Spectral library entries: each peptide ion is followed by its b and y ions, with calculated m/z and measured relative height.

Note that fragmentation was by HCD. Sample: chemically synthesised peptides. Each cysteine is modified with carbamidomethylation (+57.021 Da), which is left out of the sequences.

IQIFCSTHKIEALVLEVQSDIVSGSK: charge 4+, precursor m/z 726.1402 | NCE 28
productMz 147.113, h 3, id y1
productMz 234.145, h 2, id y2
productMz 242.150, h 43, id b2
productMz 291.166, h 9, id y3
productMz 295.679, h 1, id y6²⁺
productMz 355.234, h 12, id b3
productMz 378.198, h 28, id y4
productMz 396.709, h 2, id y8²⁺
productMz 460.738, h 13, id y9²⁺
productMz 477.267, h 29, id y5
productMz 502.302, h 1, id b4
productMz 510.272, h 14, id y10²⁺
productMz 514.610, h 3, id b13³⁺
productMz 547.632, h 9, id b14³⁺
productMz 558.287, h 1, id b9²⁺
productMz 574.793, h 1, id y11²⁺
productMz 585.327, h 14, id b15³⁺
productMz 590.351, h 16, id y6
productMz 614.829, h 1, id b10²⁺
productMz 628.341, h 25, id b16³⁺
productMz 631.335, h 2, id y12²⁺
productMz 661.364, h 5, id b17³⁺
productMz 679.350, h 4, id b11²⁺
productMz 704.050, h 1, id b18³⁺
productMz 705.378, h 29, id y7
productMz 714.869, h 9, id b12²⁺
productMz 733.061, h 3, id b19³⁺
productMz 771.403, h 32, id b20³⁺
productMz 771.411, h 32, id b13²⁺
productMz 792.410, h 100, id y8
productMz 820.945, h 48, id b14²⁺
productMz 837.451, h 1, id y16²⁺
productMz 877.487, h 26, id b15²⁺
productMz 887.470, h 2, id y24³⁺
productMz 920.468, h 61, id y9
productMz 942.008, h 61, id b16²⁺
productMz 987.472, h 1, id b8
productMz 991.543, h 10, id b17²⁺
productMz 1019.537, h 18, id y10
productMz 1055.572, h 3, id b18²⁺
productMz 1148.579, h 9, id y11
productMz 1156.601, h 6, id b20²⁺
productMz 1228.651, h 2, id b10
productMz 1261.663, h 2, id y12
productMz 1262.678, h 2, id b22²⁺
productMz 1357.693, h 2, id b11

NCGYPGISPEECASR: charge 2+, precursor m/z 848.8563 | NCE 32
productMz 175.119, h 1, id y1
productMz 262.151, h 1, id y2
productMz 275.081, h 38, id b2
productMz 332.102, h 38, id b3
productMz 333.188, h 1, id y3
productMz 424.682, h 1, id y7²⁺
productMz 493.219, h 3, id y4
productMz 495.166, h 6, id b4
productMz 601.777, h 13, id y11²⁺
productMz 622.261, h 3, id y5
productMz 649.240, h 1, id b6
productMz 683.309, h 2, id y12²⁺
productMz 751.304, h 1, id y6
productMz 762.324, h 1, id b7
productMz 848.357, h 19, id y7
productMz 849.356, h 5, id b8
productMz 935.389, h 23, id y8
productMz 1048.473, h 3, id y9
productMz 1105.494, h 7, id y10
productMz 1202.547, h 100, id y11
productMz 1365.610, h 2, id y12
productMz 1422.632, h 6, id y13

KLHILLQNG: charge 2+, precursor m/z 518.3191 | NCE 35
productMz 190.082, h 65, id y2
productMz 242.186, h 15, id b2
productMz 303.210, h 24, id b5²⁺
productMz 318.141, h 18, id y3
productMz 359.752, h 36, id b6²⁺
productMz 379.245, h 45, id b3
productMz 423.782, h 31, id b7²⁺
productMz 431.225, h 9, id y4
productMz 480.803, h 12, id b8²⁺
productMz 492.329, h 73, id b4
productMz 605.413, h 100, id b5
productMz 718.497, h 69, id b6
productMz 794.452, h 6, id y7
productMz 846.556, h 36, id b7

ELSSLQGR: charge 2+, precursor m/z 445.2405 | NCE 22
productMz 175.119, h 2, id y1
productMz 232.140, h 48, id y2
productMz 237.145, h 4, id y4²⁺
productMz 243.134, h 24, id b2
productMz 280.661, h 6, id y5²⁺
productMz 324.177, h 28, id y6²⁺
productMz 330.166, h 3, id b3
productMz 360.199, h 68, id y3
productMz 380.719, h 4, id y7²⁺
productMz 417.198, h 1, id b4
productMz 473.283, h 39, id y4
productMz 530.282, h 1, id b5
productMz 560.315, h 36, id y5
productMz 647.347, h 100, id y6
productMz 658.341, h 1, id b6
productMz 760.431, h 1, id y7

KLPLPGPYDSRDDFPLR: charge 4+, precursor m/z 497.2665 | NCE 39
productMz 175.119, h 100, id y1
productMz 242.186, h 13, id b2
productMz 288.203, h 13, id y2
productMz 339.239, h 15, id b3
productMz 385.256, h 17, id y3
productMz 452.323, h 52, id b4
productMz 460.890, h 6, id y11³⁺
productMz 503.259, h 100, id y8²⁺
productMz 532.324, h 86, id y4
productMz 560.773, h 26, id y9²⁺
productMz 606.397, h 14, id b6
productMz 642.304, h 41, id y10²⁺
productMz 647.351, h 27, id y5
productMz 690.831, h 46, id y11²⁺
productMz 719.341, h 56, id y12²⁺
productMz 762.378, h 12, id y6
productMz 767.868, h 22, id y13²⁺

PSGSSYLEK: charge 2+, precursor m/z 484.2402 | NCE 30
productMz 147.113, h 13, id y1
productMz 185.092, h 17, id b2
productMz 242.114, h 2, id b3
productMz 276.155, h 10, id y2
productMz 329.146, h 4, id b4
productMz 389.239, h 10, id y3
productMz 416.178, h 2, id b5
productMz 552.303, h 4, id y4
productMz 579.241, h 5, id b6
productMz 639.335, h 5, id y5
productMz 692.325, h 3, id b7
productMz 726.367, h 6, id y6
productMz 783.388, h 42, id y7
productMz 821.368, h 2, id b8
productMz 870.420, h 100, id y8